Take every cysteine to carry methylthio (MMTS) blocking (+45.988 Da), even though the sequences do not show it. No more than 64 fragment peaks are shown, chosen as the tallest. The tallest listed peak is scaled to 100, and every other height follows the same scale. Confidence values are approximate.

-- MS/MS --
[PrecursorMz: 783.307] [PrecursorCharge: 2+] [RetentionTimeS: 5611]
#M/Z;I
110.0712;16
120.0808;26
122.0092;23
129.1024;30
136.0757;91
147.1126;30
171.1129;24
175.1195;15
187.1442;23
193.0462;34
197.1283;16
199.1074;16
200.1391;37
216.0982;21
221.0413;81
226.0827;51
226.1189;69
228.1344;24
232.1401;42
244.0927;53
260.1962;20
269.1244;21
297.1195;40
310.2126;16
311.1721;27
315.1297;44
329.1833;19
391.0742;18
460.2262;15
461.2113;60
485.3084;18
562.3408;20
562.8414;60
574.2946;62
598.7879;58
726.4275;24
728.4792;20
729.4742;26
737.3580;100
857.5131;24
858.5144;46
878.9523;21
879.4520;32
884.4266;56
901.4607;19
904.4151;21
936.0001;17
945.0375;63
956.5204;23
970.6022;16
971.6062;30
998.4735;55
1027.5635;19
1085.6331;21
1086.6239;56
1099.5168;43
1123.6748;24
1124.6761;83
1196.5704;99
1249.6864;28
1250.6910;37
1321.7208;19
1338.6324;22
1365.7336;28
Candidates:
  CACPTNFYLGGDGR, near certain
Modifications: only the fixed ones; Elemental formula: C64H96N18O20S4; Intensity explained: 38%; Cleavages seen: 10 of 13; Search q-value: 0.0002; Source protein: Prolow-density lipoprotein receptor-related protein 1 (Lrp1, G3V928); Protein positions: 3316-3329; Observed mass: 1564.599 Da
Peaks accounted for:
120.0808,imm. F
122.0092,a1
136.0757,imm. Y
175.1195,y1
193.0462,a2
221.0413,b2
228.1344,internal LGG
232.1401,y2
461.2113,y5
574.2946,y6
598.7879,y11++
737.3580,y7
884.4266,y8
998.4735,y9
1099.5168,y10
1196.5704,y11

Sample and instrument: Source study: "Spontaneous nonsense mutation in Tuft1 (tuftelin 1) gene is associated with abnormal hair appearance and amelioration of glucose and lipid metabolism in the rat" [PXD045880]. The sample was obtained from Rattus norvegicus. Conditions of this sample: strain: BXH6 recombinant inbred; material: liver; genotype: wild type. Protease: trypsin. Peptides were fragmented with HCD and the spectra were recorded on Orbitrap Exploris 480.